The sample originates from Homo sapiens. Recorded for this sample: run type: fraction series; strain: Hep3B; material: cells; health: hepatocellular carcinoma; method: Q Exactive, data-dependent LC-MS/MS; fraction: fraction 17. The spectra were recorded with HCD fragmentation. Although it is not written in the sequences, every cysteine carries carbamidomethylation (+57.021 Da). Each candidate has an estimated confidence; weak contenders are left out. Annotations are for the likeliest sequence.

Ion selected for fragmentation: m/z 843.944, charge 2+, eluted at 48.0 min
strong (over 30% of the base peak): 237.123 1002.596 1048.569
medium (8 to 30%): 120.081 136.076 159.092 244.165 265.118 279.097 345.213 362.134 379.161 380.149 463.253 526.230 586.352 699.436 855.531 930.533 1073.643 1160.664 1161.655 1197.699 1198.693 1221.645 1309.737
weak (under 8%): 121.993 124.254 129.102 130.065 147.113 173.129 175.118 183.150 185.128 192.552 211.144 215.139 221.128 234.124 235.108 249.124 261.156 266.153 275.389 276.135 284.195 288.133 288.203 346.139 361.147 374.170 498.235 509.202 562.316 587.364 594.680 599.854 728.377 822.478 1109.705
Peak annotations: 147.113 y1, 244.165 y2, 345.213 y3, 586.352 y5, 699.436 y6, 855.531 y8, 1002.596 y9, 1073.643 y10, 1160.664 y11, 279.097 b2, 380.149 b3, 129.102 y1-H2O, 362.134 b3-H2O, 509.202 b4-H2O, 276.135 int AFG, 120.081 imm(F), 136.076 imm(Y)
Ranking:
1. YDTFSAFGVILQTPK, very high, 99%
PTMs: none | Theoretical neutral mass: 1685.8665 Da | Bond coverage: 11 of 14 | Species: Homo sapiens | Precursor neutral mass: 1685.873 Da